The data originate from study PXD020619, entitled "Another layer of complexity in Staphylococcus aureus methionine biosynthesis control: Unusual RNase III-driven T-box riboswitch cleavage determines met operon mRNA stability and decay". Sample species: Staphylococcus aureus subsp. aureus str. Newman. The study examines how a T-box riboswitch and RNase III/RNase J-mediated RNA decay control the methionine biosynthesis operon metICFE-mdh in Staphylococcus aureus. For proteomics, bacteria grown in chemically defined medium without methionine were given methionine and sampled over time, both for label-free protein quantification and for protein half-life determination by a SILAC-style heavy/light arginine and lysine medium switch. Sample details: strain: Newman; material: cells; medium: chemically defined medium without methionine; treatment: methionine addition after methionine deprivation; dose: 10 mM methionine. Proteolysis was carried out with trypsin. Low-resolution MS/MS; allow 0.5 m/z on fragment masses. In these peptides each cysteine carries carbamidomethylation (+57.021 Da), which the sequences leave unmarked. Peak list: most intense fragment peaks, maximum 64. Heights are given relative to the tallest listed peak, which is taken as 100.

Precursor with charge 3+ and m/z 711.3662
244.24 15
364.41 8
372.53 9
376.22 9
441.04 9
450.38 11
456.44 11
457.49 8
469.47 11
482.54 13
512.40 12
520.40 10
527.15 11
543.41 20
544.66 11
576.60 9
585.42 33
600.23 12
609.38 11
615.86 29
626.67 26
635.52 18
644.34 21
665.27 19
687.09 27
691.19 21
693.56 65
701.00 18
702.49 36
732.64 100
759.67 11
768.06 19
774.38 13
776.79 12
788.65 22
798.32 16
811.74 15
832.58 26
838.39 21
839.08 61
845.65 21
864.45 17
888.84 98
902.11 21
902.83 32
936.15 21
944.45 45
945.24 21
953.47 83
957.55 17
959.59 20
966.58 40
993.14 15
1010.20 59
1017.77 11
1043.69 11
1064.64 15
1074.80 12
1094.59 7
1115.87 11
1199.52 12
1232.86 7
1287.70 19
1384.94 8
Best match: no reliable match
Neutral mass: 2131.077 Da